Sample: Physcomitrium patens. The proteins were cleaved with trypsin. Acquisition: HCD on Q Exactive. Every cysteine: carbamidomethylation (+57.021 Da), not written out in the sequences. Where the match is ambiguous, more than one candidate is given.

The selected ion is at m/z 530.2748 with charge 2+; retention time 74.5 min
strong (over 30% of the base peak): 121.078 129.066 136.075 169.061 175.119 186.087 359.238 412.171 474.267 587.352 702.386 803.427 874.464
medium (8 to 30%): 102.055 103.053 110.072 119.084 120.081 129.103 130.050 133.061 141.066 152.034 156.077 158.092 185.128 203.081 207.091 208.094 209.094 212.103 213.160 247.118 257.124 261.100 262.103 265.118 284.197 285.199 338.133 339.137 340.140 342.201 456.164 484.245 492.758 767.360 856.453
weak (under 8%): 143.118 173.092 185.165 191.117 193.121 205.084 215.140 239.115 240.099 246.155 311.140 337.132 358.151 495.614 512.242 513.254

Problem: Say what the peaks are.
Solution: 175.119: y1 | 246.155: y2 | 359.238: y3 | 474.267: y4 | 587.352: y5 | 803.427: y7 | 874.464: y8 | 186.087: b2 | 257.124: b3 | 856.453: y8-H2O | 492.758: y9-H2O^2 | 169.061: b2-NH3 | 239.115: b3-H2O | 240.099: b3-NH3 | 158.092: a2 | 173.092: AT internal | 185.128: IA internal | 342.201: IDI internal

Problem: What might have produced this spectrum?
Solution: {"GQATDIDIAR": "99%"}

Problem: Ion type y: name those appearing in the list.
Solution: y1, y2, y3, y4, y5, y7 and y8.

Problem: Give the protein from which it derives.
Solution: ATP-dependent Clp protease proteolytic subunit (LOC112294115, A0A2K1L387), residues 251 to 260 (other genes whose proteins hold it: 2).

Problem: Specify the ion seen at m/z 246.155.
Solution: mz=246.155; ion=y2; description=the last 2 residues (AR), charge 1+

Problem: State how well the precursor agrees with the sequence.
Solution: From the calculated m/z, 530.2751, an error of -0.6 ppm follows.